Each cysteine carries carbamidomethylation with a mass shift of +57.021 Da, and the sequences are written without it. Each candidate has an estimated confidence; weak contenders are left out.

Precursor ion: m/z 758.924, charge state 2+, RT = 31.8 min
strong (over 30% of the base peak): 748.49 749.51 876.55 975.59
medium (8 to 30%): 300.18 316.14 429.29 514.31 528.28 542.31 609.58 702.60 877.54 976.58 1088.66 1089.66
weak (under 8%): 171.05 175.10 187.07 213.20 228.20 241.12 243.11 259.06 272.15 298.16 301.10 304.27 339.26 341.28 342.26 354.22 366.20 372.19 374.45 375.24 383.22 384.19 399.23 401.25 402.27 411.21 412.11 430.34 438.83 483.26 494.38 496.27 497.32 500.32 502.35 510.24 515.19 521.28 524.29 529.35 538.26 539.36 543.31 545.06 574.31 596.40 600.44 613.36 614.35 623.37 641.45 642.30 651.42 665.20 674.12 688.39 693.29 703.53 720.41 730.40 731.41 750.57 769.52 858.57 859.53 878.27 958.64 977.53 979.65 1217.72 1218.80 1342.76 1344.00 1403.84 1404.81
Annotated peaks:
y6+ 748.49
y7+ 876.55
y8+ 975.59
y6+ iso1 749.51
b4+ 429.29
y12++ 702.60
y7+ iso1 877.54
y8+ iso1 976.58
y9+ 1088.66
y10++ 609.58
b5+ 542.31
b3+ 300.18
a5+ 514.31
y9+ iso1 1089.66
y11++ 674.12
y10+ 1217.72
b6+ 641.45
y1+ 175.10
y4+ 538.26
a4+ 401.25
y9++ 545.06
y7++ 438.83
b2+ 171.05
a6+ 613.36
b4-H2O+ 411.21
b4+ iso1 430.34
y7-NH3+ 859.53
y6-NH3+ 731.41
y10+ iso1 1218.80
b5+ iso1 543.31
b6+ iso1 642.30
b5-H2O+ 524.29
y5+ 651.42
y3+ 375.24
b12+ 1342.76
b9+ 979.65
y4+ iso1 539.36
b4-H2O+ iso1 412.11
Putative peptide: LGEELVKPIYAER
Confidence: 0.99
Next best: n/a
Chemical formula: C69H113N17O21
Bonds covered: 11 of 12
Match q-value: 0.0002
Observed mass: 1515.833 Da
Residues the ladder does not order: A11-E12

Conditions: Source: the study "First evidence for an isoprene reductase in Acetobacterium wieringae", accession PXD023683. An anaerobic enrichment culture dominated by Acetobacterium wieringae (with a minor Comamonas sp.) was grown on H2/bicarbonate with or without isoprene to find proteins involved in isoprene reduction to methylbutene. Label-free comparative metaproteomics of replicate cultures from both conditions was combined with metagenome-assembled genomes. Recorded for this sample: organism: enrichment culture (Acetobacterium wieringae and Comamonas sp.); material: cells; medium: H2/bicarbonate minimal medium; treatment: isoprene; time: 10 days. Protein cleavage by trypsin. Data were collected with HCD fragmentation on Orbitrap Fusion Lumos. Fragment m/z values are accurate only to about 0.5.